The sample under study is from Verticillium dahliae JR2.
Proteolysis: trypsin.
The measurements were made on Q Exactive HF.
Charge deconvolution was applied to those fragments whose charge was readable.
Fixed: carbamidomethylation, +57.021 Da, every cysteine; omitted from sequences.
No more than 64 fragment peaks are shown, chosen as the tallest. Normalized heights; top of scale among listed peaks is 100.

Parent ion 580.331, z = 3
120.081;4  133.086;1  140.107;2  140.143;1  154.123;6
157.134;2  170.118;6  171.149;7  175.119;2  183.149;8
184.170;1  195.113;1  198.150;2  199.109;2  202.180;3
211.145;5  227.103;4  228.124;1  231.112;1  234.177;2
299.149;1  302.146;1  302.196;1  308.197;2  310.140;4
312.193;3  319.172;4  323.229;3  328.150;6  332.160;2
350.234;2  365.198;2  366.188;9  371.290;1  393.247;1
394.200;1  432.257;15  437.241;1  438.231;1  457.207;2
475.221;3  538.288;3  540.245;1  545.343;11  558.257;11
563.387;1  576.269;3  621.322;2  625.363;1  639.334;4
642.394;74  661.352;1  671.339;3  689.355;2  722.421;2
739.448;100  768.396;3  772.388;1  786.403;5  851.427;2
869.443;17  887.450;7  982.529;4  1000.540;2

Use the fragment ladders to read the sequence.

The neutral mass calculated from the precursor m/z 580.331 and charge 3+ is 1737.971 Da.

y series, read from the C-terminus, starting from water plus a proton (19.018):
y1 175.119: +156.101 = R
y3 319.172: +144.053 = a gap (could be G + S, in either order)
y4 432.257: +113.085 = L/I
y5 545.343: +113.086 = L/I
y6 642.394: +97.051 = P
y7 739.448: +97.054 = P
The whole peptide (MH+) lies 999.53 above the last y ion, matching residues left unassigned

b ions in order from the N-terminus, measured from a proton (1.007):
b2 199.109: +198.102 = a gap (could be P + T, in either order)
b3 312.193: +113.084 = L/I
b5 538.288: +226.095 = a gap (could be E + P, in either order)
b6 639.334: +101.046 = T
b7 786.403: +147.069 = F
b8 887.450: +101.047 = T
b9 1000.540: +113.090 = L/I

These singly charged ions give only part of the sequence: [198.102 Da]L[226.095 Da]TFTLPPLL[144.053 Da]R. Any L could be I.

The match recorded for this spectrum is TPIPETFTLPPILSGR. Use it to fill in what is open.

The gap of 198.102 is TP, calculated 198.100.
The gap of 226.095 is PE, calculated 226.095.
The gap of 144.053 is SG, calculated 144.053.
Whole peptide: calculated 1737.967 Da, measured 1737.971.

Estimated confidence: 99%
Peak annotations: 739.448 is y7 | 642.394 is y6 | 869.443 is b8-H2O | 432.257 is y4 | 545.343 is y5 | 183.149 is int. PI-CO | 887.450 is b8 | 328.150 is int. PET | 211.145 is int. PI | 786.403 is b7 | 319.172 is y3 | 639.334 is b6 | 227.103 is int. PE | 310.140 is int. PET-H2O | 120.081 is immonium F | 982.529 is b9-H2O | 312.193 is b3 | 768.396 is b7-H2O | 538.288 is b5 | 475.221 is int. PETF | 576.269 is int. PETFT | 722.421 is y7-NH3 | 175.119 is y1 | 689.355 is int. PETFTL | 308.197 is int. PIP | 1000.540 is b9 | 199.109 is b2 | 621.322 is b6-H2O | 625.363 is y6-NH3 | 302.146 is y3-NH3 | 437.241 is int. PIPE | 195.113 is int. PP